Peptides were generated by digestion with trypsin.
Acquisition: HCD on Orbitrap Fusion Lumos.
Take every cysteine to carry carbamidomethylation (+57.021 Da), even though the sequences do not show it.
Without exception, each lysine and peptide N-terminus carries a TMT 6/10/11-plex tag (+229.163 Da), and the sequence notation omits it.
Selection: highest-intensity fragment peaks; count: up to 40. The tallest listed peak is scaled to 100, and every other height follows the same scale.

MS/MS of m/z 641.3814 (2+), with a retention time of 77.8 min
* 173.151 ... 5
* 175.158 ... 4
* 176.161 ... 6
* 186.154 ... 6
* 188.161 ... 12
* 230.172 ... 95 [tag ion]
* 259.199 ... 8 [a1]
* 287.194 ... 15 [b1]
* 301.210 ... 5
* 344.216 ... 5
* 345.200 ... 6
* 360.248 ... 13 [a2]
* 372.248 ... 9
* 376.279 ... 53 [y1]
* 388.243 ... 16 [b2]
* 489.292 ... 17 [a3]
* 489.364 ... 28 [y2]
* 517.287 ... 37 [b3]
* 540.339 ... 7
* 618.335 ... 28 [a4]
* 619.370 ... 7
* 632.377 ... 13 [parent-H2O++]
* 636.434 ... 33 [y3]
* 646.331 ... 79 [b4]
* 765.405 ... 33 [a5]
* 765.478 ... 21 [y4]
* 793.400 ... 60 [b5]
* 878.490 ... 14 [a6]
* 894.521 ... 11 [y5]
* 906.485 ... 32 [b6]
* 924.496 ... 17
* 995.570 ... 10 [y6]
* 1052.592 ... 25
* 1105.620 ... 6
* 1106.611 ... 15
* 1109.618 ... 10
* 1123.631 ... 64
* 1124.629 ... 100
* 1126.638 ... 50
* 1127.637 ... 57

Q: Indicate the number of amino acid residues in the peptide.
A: 7 residues long.

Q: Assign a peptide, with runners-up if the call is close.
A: {"GTEEFLK": "99%"}

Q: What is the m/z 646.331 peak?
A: Ion b4 is the peak at m/z 646.331: the first 4 residues (GTEE), charge 1+.

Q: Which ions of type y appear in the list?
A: y1, y2, y3, y4, y5 and y6.

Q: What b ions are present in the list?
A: b1, b2, b3, b4, b5 and b6.